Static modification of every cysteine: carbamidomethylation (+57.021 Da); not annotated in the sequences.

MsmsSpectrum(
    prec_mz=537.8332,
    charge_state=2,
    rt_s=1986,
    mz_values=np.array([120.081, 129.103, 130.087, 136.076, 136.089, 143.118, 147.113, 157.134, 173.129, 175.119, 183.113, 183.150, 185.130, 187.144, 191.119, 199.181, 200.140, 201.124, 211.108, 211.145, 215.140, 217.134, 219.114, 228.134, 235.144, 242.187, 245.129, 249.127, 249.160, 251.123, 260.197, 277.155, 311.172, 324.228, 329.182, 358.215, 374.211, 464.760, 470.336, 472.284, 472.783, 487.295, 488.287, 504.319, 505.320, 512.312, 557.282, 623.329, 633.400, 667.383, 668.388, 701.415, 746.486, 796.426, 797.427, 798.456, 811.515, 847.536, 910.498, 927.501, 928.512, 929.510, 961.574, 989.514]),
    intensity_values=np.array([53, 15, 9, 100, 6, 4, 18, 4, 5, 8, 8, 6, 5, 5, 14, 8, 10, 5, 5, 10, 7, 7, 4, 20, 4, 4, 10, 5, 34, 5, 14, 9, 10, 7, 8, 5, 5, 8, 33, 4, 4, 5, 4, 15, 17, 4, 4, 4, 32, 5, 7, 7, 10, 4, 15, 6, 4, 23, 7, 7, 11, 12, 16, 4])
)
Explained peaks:
- 147.113: y(1) +K
- 260.197: y(2) +L
- 470.336: y(4) +PL
- 633.400: y(5) +Y
- 746.486: y(6) +I
- 847.536: y(7) +T
- 961.574: y(8) +N
- 228.134: b(2) +IN
- 329.182: b(3) +T
- 129.103: y(1)-18
- 130.087: y(1)-17
- 242.187: y(2)-18
- 472.284: y(8)-18^2
- 472.783: y(8)-17^2
- 211.108: b(2)-17
- 311.172: b(3)-18
- 200.140: a(2)
- 183.150: PL-28 internal
- 187.144: TI-28 internal
- 211.145: PL internal
- 215.140: TI internal
- 249.160: IY-28 internal
- 277.155: IY internal
- 324.228: PLL internal
- 374.211: IYP internal
- 487.295: IYPL internal
- 136.076: imm. Y
Rank 1: INTIYPLLK
Match confidence: 99%
Modified residues: none; Elemental formula: C52H87N11O13; Share of listed intensity explained: 58%; Bonds covered: 7 of 8; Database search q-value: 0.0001; Residues the ladder does not order: P6-L7

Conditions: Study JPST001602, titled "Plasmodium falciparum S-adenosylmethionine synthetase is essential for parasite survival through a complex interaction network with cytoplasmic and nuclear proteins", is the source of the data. Sample conditions: organism: Plasmodium falciparum; strain: NF54; extract: streptavidin pull-down of biotinylated proteins; method: nanoLC-MS/MS Orbitrap Exploris 480 DDA positive mode. Enzyme: trypsin. Fragmentation method: HCD.